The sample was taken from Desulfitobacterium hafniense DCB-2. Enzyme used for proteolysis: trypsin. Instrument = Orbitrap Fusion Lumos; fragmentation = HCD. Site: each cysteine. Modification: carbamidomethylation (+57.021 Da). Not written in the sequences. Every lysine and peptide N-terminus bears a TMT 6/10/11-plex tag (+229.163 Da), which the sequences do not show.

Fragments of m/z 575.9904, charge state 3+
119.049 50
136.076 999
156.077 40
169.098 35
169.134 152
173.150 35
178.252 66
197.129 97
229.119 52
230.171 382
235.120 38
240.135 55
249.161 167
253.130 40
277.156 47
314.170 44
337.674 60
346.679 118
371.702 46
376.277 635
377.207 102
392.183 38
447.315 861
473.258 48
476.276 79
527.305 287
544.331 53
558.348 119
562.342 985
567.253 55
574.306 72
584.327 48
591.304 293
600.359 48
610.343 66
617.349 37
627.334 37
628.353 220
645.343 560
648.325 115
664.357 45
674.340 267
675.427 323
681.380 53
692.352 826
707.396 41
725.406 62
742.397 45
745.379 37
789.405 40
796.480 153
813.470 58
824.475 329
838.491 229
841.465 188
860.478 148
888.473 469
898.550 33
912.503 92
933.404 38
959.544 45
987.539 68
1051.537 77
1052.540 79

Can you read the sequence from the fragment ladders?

The uncharged mass of the precursor at m/z 575.9904 (3+) is 1724.949 Da.

With water plus a proton (19.018) as the starting point, the y ladder from the C-terminus reads:
y1 376.277: +357.259 = K(+229.16)
y2 447.315: +71.038 = A
y3 562.342: +115.027 = maybe D
y4 675.427: +113.085 = L/I
y5 838.491: +163.064 = Y
From the end of the y ladder to the whole peptide (MH+): 887.47 = an unresolved gap

With a proton (1.007) as the starting point, the b ladder from the N-terminus reads:
b1 377.207: +376.200 = M(+15.99) with the terminal +229.16
b2 476.276: +99.069 = V
b3 591.304: +115.028 = D
b4 692.352: +101.048 = T
b5 789.405: +97.053 = P
b6 888.473: +99.068 = V
b7 1051.537: +163.064 = Y

The steps fix M[Oxidation]VDTPVYL[gap 115.027]AK, where a mass stands for residues that they leave open. L is written for L/I.

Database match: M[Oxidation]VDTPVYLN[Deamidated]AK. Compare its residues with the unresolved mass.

The gap of 115.027 is N[Deamidated], calculated 115.027.
Total: 1724.942 Da calculated, 1724.949 Da from the precursor.

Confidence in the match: 0.99
Fragment matches: 136.08: imm. Y, 562.34: y3, 447.32: y2, 692.35: b4, 376.28: y1, 888.47: b6, 230.17: cleaved tag, 824.48: b6-CH4SO, 675.43: y4, 591.30: b3, 527.31: b3-CH4SO, 674.34: b4-H2O, 838.49: y5, 628.35: b4-CH4SO, 249.16: YL-CO internal, 169.13: PV-CO internal, 860.48: a6, 377.21: b1, 197.13: PV internal, 476.28: b2, 1052.54: b7 M+1, 1051.54: b7, 987.54: b7-CH4SO, 725.41: b5-CH4SO, 544.33: y3-H2O, 229.12: LN[Deamidated] internal, 277.16: YL internal, 664.36: a4, 789.41: b5, 392.18: YLN[Deamidated] internal